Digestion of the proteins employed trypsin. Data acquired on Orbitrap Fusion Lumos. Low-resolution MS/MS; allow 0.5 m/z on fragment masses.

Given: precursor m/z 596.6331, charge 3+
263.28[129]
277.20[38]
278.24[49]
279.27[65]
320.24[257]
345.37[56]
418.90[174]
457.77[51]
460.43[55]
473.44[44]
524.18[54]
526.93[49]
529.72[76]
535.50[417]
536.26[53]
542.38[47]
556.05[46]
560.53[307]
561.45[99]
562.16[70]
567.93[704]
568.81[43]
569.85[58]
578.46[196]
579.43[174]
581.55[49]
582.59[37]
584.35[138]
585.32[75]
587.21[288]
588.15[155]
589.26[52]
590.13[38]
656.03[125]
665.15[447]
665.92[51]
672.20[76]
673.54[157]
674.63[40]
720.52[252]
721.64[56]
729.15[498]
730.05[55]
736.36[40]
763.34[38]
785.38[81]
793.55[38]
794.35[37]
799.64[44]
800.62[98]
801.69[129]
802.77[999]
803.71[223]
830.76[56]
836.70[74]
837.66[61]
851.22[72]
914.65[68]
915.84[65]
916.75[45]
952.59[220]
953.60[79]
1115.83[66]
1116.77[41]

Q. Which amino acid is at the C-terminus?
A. Lysine (K)

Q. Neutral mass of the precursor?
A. Computed: 1786.877 Da. Method: (m/z − 1.00728) × 3.

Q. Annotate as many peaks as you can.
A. 345.37 (y3); 473.44 (y4); 560.53 (y5); 673.54 (y6); 836.70 (y7); 418.90 (y7²⁺); 526.93 (y9²⁺); 665.15 (y11²⁺); 729.15 (y12²⁺); 802.77 (y13²⁺); 535.50 (y13³⁺); 851.22 (y14²⁺); 567.93 (y14³⁺); 460.43 (b4); 736.36 (b6); 952.59 (b8); 656.03 (y11-H2O²⁺); 561.45 (y5 M+1); 674.63 (y6 M+1); 953.60 (b8 M+1)

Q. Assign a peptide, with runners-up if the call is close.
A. SPFQEFTDYLSKPTK
Estimated probability: 99%

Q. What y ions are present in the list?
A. y3, y4, y5, y6, y7, y9, y11, y12, y13 and y14.

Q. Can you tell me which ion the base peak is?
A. At m/z 802.77 the ion is y13²⁺, which denotes the last 13 residues (FQEFTDYLSKPTK), charge 2+.

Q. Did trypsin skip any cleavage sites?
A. No, none.

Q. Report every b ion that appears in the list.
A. b4, b6 and b8.